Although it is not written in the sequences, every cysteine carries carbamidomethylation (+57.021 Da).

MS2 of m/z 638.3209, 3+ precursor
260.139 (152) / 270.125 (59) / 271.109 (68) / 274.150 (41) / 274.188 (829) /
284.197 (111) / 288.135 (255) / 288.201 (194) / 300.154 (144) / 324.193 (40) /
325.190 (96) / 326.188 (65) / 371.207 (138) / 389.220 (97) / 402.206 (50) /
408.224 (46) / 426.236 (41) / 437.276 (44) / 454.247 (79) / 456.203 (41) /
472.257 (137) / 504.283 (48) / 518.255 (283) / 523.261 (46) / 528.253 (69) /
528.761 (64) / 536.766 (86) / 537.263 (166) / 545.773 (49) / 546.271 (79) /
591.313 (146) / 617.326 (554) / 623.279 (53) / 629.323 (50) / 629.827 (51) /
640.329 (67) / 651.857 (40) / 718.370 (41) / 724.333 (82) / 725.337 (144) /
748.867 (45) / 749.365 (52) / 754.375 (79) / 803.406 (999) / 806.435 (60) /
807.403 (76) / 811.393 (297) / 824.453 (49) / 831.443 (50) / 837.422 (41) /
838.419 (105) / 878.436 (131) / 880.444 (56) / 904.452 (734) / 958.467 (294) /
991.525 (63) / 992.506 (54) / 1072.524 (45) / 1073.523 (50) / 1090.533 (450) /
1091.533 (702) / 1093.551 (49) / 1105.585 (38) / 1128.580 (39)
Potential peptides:
1) VAEVPLNTMFGYSTDLR: almost certain
Modifications: none
Molecular formula: C85H133N21O27S
Bonds covered: 8 of 16
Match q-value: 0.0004
Source protein: Elongation factor G 1 (fusA1, Q1D9P5)
Residues: 645-661
Cleavage: one end was not made by the enzyme
Order not shown by the fragments: V1-E3, V4-T8, T14-D15, L16-R17
Peak annotations:
260.139 (152) = ? / 270.125 (59) = ? / 271.109 (68) = ? / 274.150 (41) = ? / 274.188 (829) = ? /
284.197 (111) = ? / 288.135 (255) = ? / 288.201 (194) = y(2) / 300.154 (144) = b(3) / 324.193 (40) = ? /
325.190 (96) = ? / 326.188 (65) = ? / 371.207 (138) = ? / 389.220 (97) = ? / 402.206 (50) = ? /
408.224 (46) = ? / 426.236 (41) = ? / 437.276 (44) = ? / 454.247 (79) = ? / 456.203 (41) = ? /
472.257 (137) = ? / 504.283 (48) = y(4) / 518.255 (283) = ? / 523.261 (46) = ? / 528.253 (69) = ? /
528.761 (64) = ? / 536.766 (86) = ? / 537.263 (166) = ? / 545.773 (49) = ? / 546.271 (79) = ? /
591.313 (146) = y(5) / 617.326 (554) = ? / 623.279 (53) = ? / 629.323 (50) = ? / 629.827 (51) = ? /
640.329 (67) = ? / 651.857 (40) = ? / 718.370 (41) = ? / 724.333 (82) = ? / 725.337 (144) = ? /
748.867 (45) = y(13)-H2O++ / 749.365 (52) = y(13)-NH3++ / 754.375 (79) = y(6) / 803.406 (999) = ? / 806.435 (60) = b(8)-H2O /
807.403 (76) = y(14)++ / 811.393 (297) = y(7) / 824.453 (49) = b(8) / 831.443 (50) = ? / 837.422 (41) = ? /
838.419 (105) = ? / 878.436 (131) = ? / 880.444 (56) = ? / 904.452 (734) = ? / 958.467 (294) = y(8) /
991.525 (63) = ? / 992.506 (54) = ? / 1072.524 (45) = ? / 1073.523 (50) = ? / 1090.533 (450) = ? /
1091.533 (702) = ? / 1093.551 (49) = ? / 1105.585 (38) = ? / 1128.580 (39) = ?

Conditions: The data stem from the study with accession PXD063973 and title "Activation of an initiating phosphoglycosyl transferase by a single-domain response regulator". The sample under study is from Myxococcus xanthus DK 1622. Sample conditions: strain: DK1622 background; material: cells. Proteins were proteolysed with trypsin. Fragmentation: HCD; instrument: Orbitrap Exploris 480.